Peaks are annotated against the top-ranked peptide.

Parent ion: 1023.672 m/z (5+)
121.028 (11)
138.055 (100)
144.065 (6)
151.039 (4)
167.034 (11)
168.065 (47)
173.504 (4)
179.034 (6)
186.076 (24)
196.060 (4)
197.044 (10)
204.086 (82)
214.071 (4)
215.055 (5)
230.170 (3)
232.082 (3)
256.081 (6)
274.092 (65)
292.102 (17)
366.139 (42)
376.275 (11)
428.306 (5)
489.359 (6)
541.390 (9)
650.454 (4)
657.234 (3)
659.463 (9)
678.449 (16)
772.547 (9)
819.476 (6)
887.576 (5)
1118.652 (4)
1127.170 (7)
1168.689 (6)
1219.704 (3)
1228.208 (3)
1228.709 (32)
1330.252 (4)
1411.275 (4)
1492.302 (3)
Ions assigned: 376.275 [y1]; 489.359 [y2]; 659.463 [y4]; 772.547 [y5]; 887.576 [y6]; 428.306 [b2]; 541.390 [b3]; 678.449 [b4]; 650.454 [a4]; 138.055 [HexNAc fragment]; 144.065 [HexNAc fragment]; 168.065 [HexNAc-2H2O]; 186.076 [HexNAc-H2O]; 204.086 [HexNAc]; 274.092 [NeuAc-H2O]; 292.102 [NeuAc]; 366.139 [HexHexNAc]; 657.234 [HexHexNAcNeuAc]; 819.476 [Y1^3]; 1127.170 [Y0^2]; 1228.709 [Y1^2]; 1330.252 [Y2^2]; 1411.275 [Y3^2]; 1492.302 [Y4^2]; 230.170 [cleaved tag]
ID: [+229.1629]-VVLHPN[+2861.0001]YSQVDIGLIK[+229.1629]
Posterior probability: 90%
Modifications: a TMT 6/10/11-plex tag on the N-terminus, an N-glycan of composition HexNAc5Hex6NeuAc3 on N6 and a TMT 6/10/11-plex tag on K16; Explained intensity: 86%; Cleavages seen: 8 of 15; Source protein: Haptoglobin (HP, P00738); Taxon: Homo sapiens; Precursor neutral mass: 5113.324 Da

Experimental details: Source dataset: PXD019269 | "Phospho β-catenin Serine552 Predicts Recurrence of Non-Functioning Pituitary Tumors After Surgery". Sample origin: Homo sapiens. Conditions of this sample: material: pituitary tumour tissue; clinical group: non-functioning pituitary tumour; extract: TiO2 phosphopeptide enrichment; tmt channels: non-invasive/non-recurrent (126), invasive (127, 129), recurrent (130); fraction: bRPLC fraction 12. The peptides come from proteins digested with trypsin. The peptide ions were fragmented by HCD; the mass spectrometer was LTQ Orbitrap.